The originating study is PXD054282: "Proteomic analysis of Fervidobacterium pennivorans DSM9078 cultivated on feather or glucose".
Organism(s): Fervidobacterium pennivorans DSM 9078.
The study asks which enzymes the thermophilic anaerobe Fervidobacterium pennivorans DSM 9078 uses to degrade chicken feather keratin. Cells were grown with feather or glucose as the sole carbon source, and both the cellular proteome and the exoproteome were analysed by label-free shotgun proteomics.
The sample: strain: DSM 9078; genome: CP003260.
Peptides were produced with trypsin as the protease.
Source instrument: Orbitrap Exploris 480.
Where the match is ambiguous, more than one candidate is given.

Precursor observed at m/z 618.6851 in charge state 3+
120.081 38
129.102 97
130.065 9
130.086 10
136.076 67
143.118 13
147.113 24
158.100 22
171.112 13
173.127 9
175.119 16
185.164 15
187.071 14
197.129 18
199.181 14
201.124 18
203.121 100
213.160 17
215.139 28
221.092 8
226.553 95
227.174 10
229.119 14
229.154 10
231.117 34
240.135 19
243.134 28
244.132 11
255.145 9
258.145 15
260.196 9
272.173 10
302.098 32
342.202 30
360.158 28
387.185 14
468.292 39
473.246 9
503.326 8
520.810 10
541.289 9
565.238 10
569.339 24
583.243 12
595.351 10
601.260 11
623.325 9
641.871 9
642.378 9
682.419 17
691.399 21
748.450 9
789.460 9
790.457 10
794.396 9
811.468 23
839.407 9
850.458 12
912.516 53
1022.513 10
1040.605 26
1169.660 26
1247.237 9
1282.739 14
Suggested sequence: MVEIVIEKTEITPVPR (firm, 99%)
PTMs: none | Elemental formula: C83H144N20O25S | Precursor error: +0.1 ppm | Intensity explained: 38% | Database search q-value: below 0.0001 | Protein: Chemotaxis signal transduction protein (Ferpe_0478, H9UAS4) | Position in protein: 34-49 | Species: Fervidobacterium pennivorans | Cleavage: one end was not made by the enzyme | Order not fixed by the main ion series: M1-V2, P13-V14
Fragment matches: 175.119 [y1] | 272.173 [y2] | 468.292 [y4] | 569.339 [y5] | 682.419 [y6] | 811.468 [y7] | 912.516 [y8] | 1040.605 [y9] | 520.810 [y9++] | 1169.660 [y10] | 1282.739 [y11] | 641.871 [y11++] | 691.399 [y12++] | 231.117 [b2] | 360.158 [b3] | 473.246 [b4] | 255.145 [y2-NH3] | 203.121 [a2] | 342.202 [int(VEI)] | 642.378 [y11++ iso1]